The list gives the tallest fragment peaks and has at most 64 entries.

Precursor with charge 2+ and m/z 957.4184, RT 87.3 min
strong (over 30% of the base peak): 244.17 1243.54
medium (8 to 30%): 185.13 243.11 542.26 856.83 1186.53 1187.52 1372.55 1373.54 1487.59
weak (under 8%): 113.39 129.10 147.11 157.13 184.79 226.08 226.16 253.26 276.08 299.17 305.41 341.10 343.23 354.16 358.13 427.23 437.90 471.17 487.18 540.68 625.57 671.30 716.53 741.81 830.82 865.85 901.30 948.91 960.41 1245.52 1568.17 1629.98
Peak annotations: 147.11: y1 +K, 244.17: y2 +P, 343.23: y3 +V, 960.41: y8, 1186.53: y10 +PE, 1243.54: y11 +G, 1372.55: y12 +E, 1487.59: y13 +D, 185.13: b2 +LA, 299.17: b3 +N, 427.23: b4 +Q, 542.26: b5 +D, 671.30: b6 +E, 129.10: y1-H2O, 226.16: y2-H2O, 856.83: y15-NH3++, 157.13: a2, 948.91: p-NH3++, 243.11: internal-NQ, 358.13: internal-NQD, 471.17: internal-PEDE, 487.18: internal-NQDE
Putative peptide: LANQDEGPEDEEDEVPK
Match confidence: confident
Mass error: +2.5 ppm | Backbone bonds with an ion: 10 of 16

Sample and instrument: Taxon: Homo sapiens. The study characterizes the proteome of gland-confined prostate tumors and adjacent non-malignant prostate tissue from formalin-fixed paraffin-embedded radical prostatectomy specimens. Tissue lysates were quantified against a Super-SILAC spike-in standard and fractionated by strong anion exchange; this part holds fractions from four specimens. Sample details: material: prostate tissue (FFPE); method: Super-SILAC spike-in, Q Exactive; extract: whole cell protein extract, FASP, SAX fractionated. Digested with trypsin. The fragments were produced by HCD.